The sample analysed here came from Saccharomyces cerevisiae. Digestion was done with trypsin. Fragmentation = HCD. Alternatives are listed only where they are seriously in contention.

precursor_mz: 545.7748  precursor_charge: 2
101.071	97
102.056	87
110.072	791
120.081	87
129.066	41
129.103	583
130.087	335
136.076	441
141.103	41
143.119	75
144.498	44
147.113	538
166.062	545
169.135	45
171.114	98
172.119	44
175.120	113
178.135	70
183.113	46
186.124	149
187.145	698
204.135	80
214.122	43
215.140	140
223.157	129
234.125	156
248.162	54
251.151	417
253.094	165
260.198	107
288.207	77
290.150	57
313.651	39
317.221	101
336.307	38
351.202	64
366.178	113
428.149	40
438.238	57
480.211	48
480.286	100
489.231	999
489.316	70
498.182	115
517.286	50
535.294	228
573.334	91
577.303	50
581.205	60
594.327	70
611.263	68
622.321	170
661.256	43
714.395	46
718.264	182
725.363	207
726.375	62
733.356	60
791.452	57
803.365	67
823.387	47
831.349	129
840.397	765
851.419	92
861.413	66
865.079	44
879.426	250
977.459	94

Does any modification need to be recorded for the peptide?
No reportable modification.

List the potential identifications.
IHDMNYGLK
Probability: 0.99

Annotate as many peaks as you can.
110.072 = Imm-H | 129.103 = y1-H2O | 130.087 = y1-NH3 | 136.076 = Imm-Y | 143.119 = int GL-CO | 147.113 = y1 | 171.114 = int GL | 223.157 = a2 | 251.151 = b2 | 253.094 = int HD | 260.198 = y2 | 317.221 = y3 | 366.178 = b3 | 480.286 = y4 | 489.231 = y8++ | 498.182 = int HDMN | 577.303 = y5-NH3 | 594.327 = y5 | 611.263 = b5 | 725.363 = y6 | 831.349 = b7 | 840.397 = y7 | 977.459 = y8

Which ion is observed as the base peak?
Assignment for m/z 489.231: y8++, i.e. the last 8 residues (HDMNYGLK), charge 2+.

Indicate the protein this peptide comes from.
ATP-dependent RNA helicase MSS116, mitochondrial (MSS116, P15424), residues 203 to 211.

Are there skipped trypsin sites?
The peptide contains none.